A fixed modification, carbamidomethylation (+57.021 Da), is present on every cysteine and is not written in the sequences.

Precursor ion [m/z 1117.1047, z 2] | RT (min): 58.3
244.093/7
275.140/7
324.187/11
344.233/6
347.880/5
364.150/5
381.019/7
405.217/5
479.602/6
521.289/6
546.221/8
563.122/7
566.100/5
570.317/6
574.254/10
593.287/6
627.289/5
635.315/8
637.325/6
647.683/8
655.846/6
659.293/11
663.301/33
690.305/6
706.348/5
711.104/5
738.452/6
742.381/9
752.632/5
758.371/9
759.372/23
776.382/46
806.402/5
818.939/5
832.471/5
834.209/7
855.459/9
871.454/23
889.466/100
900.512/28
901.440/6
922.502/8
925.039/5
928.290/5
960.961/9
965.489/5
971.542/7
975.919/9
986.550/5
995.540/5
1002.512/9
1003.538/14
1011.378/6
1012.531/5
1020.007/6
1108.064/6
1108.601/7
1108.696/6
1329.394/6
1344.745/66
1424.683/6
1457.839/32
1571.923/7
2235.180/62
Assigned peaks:
900.512,y8+
971.542,y9+ +A
1344.745,y12+ +PIY
1457.839,y13+ +L
663.301,b6+
776.382,b7+ +I
889.466,b8+ +L
546.221,b5-H2O+
758.371,b7-H2O+
871.454,b8-H2O+
1108.601,precursor-NH3++
364.150,int(TFD)
Peptide call: ATFDEVILPIYAPAEFIPVK - 90%
Modifications: none | Elemental formula: C109H165N21O29 | Calculated monoisotopic mass: 2232.2082 Da | Organism: Escherichia coli | Order not fixed by the main ion series: A1-V6, P9-Y11, P13-K20

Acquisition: The study covers Saccharomyces cerevisiae and Escherichia coli str. K-12 substr. W3110. Sample details: extract: newly synthesised protein eluate (amino acid-blocked streptavidin beads). Protease: trypsin. Instrument | Bruker Daltonics timsTOF series.